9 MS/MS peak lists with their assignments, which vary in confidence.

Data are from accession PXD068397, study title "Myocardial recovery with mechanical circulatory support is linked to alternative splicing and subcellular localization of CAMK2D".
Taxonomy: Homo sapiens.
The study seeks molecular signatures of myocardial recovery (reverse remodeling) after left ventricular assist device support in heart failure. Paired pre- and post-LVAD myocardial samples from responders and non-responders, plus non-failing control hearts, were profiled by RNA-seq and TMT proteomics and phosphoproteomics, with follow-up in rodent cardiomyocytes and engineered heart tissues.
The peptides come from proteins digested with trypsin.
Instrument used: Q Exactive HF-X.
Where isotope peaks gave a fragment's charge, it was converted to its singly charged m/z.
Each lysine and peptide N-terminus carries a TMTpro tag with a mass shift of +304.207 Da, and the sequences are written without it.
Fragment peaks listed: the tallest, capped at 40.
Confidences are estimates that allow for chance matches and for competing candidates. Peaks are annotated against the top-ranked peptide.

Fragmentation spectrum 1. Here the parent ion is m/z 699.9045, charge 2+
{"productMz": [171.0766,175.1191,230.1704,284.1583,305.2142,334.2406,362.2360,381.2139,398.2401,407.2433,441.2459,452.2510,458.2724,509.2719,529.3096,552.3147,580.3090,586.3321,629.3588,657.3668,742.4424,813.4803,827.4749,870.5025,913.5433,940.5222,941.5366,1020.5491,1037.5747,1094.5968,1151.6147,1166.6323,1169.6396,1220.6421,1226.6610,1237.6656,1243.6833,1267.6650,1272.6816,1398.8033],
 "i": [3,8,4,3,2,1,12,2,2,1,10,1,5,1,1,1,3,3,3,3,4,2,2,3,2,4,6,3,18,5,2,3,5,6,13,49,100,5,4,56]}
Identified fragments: y1 175.12; y4 458.27; y5 529.31; y6 586.33; y7 657.37; y9 827.47; y10 940.52; y11 1037.57; b1 362.24; b4 629.36; b5 742.44; b6 813.48; b7 870.50; b8 941.54; y4-17 441.25; y11-17 1020.55; a1 334.24; a8 913.54; parent 1398.80; int P[Oxidation]GL 284.16; int PP[Oxidation]GL 381.21; int PP[Oxidation]GLA 452.25; int PP[Oxidation]GLAG 509.27; whole tag 305.21
First choice: GPP[Oxidation]GLAGAP[Oxidation]GLR (prob. 75%)

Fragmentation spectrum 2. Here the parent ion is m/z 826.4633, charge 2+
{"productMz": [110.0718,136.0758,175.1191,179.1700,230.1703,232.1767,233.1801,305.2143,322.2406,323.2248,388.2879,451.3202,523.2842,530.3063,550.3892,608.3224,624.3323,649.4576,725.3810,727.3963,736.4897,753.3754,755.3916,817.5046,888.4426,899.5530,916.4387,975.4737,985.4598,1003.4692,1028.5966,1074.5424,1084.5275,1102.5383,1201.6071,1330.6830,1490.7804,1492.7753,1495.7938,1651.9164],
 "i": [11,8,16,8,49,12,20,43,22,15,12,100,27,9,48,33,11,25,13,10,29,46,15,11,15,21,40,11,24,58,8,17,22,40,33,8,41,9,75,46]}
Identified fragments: y1 451.32; y2 550.39; y3 649.46; y4 736.49; y5 899.55; y6 1028.60; b1 523.28; b2 624.33; b3 753.38; b4 916.44; b5 1003.47; b6 1102.54; b7 1201.61; b5-18 985.46; b6-18 1084.53; a3 725.38; a4 888.44; a5 975.47; a6 1074.54; parent 1651.92; immonium Y 136.08; whole tag 305.21
First choice: W[Dioxidation]TEYSVVK (prob. 90%)
Molecular formula: C64[13C]14H120N12[15N]4O22 | Taxon: Homo sapiens | Order not fixed by the main ion series: none

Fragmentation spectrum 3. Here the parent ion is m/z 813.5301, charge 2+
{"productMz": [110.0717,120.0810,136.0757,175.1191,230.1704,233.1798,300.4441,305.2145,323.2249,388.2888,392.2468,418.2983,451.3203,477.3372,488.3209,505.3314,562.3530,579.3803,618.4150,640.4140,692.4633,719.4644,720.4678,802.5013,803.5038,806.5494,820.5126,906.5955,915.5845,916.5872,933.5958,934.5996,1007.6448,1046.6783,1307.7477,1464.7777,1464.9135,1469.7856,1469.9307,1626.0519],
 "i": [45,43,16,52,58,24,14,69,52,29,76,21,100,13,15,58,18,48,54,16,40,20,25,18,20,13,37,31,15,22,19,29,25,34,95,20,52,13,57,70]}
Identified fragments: y1 451.32; y2 579.38; y3 692.46; y5 906.60; y6 1007.64; b1 392.25; b2 505.33; b3 618.42; b4 719.46; b5 820.51; b6 933.60; b7 1046.68; y2-17 562.35; b5-18 802.50; b6-18 915.58; a2 477.34; whole tag 305.21; b4 iso1 720.47; b5-18 iso1 803.50; b6-18 iso1 916.59; b6 iso1 934.60
First choice: SILTTLIQK isolated at M+1 (prob. 99%)
Molecular formula: C62[13C]14H135N13[15N]4O20 | Taxon: Homo sapiens | Order not fixed by the main ion series: none

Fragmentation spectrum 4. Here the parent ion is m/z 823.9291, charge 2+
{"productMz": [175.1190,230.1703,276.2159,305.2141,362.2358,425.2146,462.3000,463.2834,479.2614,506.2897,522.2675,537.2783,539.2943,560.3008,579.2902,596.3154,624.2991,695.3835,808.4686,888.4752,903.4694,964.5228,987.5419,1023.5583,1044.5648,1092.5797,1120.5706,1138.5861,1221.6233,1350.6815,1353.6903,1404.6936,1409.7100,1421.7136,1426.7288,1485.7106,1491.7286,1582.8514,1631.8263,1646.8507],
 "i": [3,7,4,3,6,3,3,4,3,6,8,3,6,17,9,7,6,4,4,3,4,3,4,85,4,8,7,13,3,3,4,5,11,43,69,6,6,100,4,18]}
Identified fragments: y1 175.12; y5 539.29; y6 596.32; y7 695.38; y8 808.47; y11 1023.56; y12 1138.59; b1 362.24; b3 624.30; y4-17 425.21; y5-17 522.27; y6-17 579.29; y12-18 1120.57; y13-64 1221.62; b3-64 560.30; b7-64 888.48; b8-64 987.54; b9-64 1044.56; parent 1646.85; whole tag 305.21
First choice: GM[Oxidation]DGASIVGPP[Oxidation]GPR (prob. 70%)

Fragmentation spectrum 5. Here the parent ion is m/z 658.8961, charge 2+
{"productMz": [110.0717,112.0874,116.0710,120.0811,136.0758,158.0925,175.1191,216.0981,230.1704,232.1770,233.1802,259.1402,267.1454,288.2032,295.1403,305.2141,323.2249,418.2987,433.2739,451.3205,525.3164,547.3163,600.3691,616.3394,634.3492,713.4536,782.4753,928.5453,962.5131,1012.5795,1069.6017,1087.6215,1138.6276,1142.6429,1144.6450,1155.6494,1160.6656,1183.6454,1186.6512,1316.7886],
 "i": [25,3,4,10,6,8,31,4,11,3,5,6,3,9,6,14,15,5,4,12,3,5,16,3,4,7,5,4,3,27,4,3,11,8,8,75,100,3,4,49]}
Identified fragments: y1 175.12; b3 600.37; b4 713.45; b6 928.55; y1-17 158.09; y2-17 259.14; b5-18 782.48; parent 1316.79; immonium R-17 112.09; whole tag 305.21
First choice: E[Dehydrated]ALISQLTR (prob. 40%)

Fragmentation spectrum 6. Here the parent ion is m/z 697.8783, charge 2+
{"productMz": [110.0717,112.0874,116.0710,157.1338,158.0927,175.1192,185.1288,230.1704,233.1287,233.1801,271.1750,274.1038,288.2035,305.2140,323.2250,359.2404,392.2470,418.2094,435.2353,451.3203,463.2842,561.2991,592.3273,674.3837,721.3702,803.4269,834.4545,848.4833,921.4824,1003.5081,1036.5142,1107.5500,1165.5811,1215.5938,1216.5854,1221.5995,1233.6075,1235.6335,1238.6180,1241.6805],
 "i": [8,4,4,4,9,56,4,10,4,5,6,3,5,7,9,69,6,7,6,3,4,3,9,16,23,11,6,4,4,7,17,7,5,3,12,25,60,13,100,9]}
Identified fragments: y1 175.12; y2 288.20; y3 359.24; y5 561.30; y6 674.38; y7 803.43; y9 1003.51; b1 392.25; b2 463.28; b3 592.33; b4 721.37; b5 834.45; b6 921.48; b7 1036.51; b8 1107.55; y1-17 158.09; y2-17 271.18; int AI-28 157.13; int AI 185.13; int SDA 274.10; immonium R-17 112.09; whole tag 305.21
First choice: SAEEISDAIR (prob. 99%)
Molecular formula: C52[13C]7H100N14[15N]2O22 | Taxon: Homo sapiens | Order not fixed by the main ion series: none

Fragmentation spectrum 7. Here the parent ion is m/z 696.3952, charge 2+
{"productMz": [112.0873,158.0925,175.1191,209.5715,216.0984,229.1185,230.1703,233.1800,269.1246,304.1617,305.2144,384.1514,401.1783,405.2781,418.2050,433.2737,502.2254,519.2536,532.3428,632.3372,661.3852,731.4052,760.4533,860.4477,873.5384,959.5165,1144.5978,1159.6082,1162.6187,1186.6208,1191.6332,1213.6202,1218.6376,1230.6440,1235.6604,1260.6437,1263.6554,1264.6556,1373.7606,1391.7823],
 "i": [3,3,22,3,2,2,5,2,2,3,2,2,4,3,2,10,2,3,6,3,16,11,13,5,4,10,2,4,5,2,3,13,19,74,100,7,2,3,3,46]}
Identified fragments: y1 175.12; y2 304.16; y3 418.21; y4 519.25; y5 632.34; y6 731.41; y7 860.45; y8 959.52; b1 433.27; b2 532.34; b3 661.39; b4 760.45; b5 873.54; y1-17 158.09; y3-17 401.18; y4-17 502.23; a1 405.28; parent 1391.78; immonium R-17 112.09; whole tag 305.21
First choice: QVEVLTNQ[Deamidated]R (prob. 99%)
Molecular formula: C53[13C]7H103N15[15N]2O20 | Taxon: Homo sapiens | Order not fixed by the main ion series: none

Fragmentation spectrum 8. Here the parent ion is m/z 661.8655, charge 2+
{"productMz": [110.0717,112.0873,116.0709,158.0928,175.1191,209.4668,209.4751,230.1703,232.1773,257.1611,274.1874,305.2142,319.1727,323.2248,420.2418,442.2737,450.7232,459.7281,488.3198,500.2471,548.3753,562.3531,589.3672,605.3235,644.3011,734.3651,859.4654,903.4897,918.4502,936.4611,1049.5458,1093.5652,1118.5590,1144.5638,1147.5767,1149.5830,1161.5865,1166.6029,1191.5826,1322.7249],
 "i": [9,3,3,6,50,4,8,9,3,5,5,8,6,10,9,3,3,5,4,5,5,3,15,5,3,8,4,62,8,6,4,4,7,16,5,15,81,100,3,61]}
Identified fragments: y1 175.12; y2 274.19; y4 488.32; y5 589.37; y8 903.49; b1 420.24; b3 605.32; b4 734.37; b6 936.46; b7 1049.55; y1-17 158.09; y2-17 257.16; b6-18 918.45; parent 1322.72; immonium R-17 112.09; whole tag 305.21
First choice: DGQETTLVR (prob. 99%)
Molecular formula: C49[13C]7H96N14[15N]2O20 | Taxon: Homo sapiens | Order not fixed by the main ion series: G2-Q3

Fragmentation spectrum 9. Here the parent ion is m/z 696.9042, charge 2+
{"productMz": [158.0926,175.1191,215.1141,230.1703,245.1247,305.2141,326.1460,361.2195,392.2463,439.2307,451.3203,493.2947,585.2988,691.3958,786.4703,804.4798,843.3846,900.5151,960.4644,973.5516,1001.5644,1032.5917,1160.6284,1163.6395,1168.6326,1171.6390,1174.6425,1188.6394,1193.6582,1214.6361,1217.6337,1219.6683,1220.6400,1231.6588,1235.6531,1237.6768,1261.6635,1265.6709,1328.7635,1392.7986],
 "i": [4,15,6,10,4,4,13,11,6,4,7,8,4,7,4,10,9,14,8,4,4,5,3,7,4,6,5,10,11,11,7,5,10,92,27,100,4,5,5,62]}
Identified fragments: y1 175.12; y3 361.22; y8 900.52; y9 1001.56; b1 392.25; b2 493.29; b4 691.40; b5 804.48; b7 1032.59; y1-17 158.09; y2-17 245.12; b5-18 786.47; parent 1392.80; whole tag 305.21
First choice: STPTLVEVSR (prob. 99%)
Molecular formula: C54[13C]7H106N14[15N]2O20 | Order not fixed by the main ion series: P3-T4, V6-E7, V8-S9